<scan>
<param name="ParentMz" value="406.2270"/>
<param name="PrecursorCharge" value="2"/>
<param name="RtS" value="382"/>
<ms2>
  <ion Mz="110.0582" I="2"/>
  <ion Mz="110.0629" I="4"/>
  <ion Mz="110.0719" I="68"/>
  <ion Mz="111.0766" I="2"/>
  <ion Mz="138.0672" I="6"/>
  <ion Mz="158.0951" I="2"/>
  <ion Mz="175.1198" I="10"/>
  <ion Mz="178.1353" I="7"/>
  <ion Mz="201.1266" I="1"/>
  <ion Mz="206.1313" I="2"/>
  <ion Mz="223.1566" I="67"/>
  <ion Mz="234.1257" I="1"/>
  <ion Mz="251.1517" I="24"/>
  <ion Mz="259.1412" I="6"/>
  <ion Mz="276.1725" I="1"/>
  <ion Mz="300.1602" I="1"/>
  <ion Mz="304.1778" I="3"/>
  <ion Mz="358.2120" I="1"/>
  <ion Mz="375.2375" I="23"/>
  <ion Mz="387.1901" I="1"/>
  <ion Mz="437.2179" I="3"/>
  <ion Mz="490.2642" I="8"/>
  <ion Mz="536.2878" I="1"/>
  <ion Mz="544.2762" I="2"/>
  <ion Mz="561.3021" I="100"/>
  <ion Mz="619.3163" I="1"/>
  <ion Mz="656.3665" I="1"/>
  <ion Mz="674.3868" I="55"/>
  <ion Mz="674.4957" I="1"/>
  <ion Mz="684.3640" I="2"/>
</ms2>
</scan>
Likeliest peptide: HIADVTR [99%]
PTMs: none | Formula: C34H58N12O11 | Intensity explained: 93% | Bonds covered: 6 of 6
Peak identities: 561.3021 -> y(5); 110.0719 -> imm(H); 223.1566 -> a(2); 674.3868 -> y(6); 251.1517 -> b(2); 375.2375 -> y(3); 175.1198 -> y(1); 490.2642 -> y(4); 259.1412 -> y(2)-NH3; 437.2179 -> b(4); 304.1778 -> b(3)-H2O; 111.0766 -> imm(H) isotope; 544.2762 -> y(5)-NH3; 158.0951 -> y(1)-NH3; 536.2878 -> b(5); 358.2120 -> y(3)-NH3; 201.1266 -> int. VT; 387.1901 -> int. ADVT

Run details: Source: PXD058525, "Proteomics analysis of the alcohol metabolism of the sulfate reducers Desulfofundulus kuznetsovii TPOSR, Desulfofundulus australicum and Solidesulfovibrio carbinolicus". Conditions of this sample: material: cells; genotype: wild type; treatment: electron donor: ethanol; dose: 20 mM; medium: sulfate basal medium with cobalt and vitamin B12; time: mid-exponential phase. The protein sample was treated with trypsin for digestion. Tandem mass spectra were obtained on Orbitrap Exploris 480 by means of HCD fragmentation.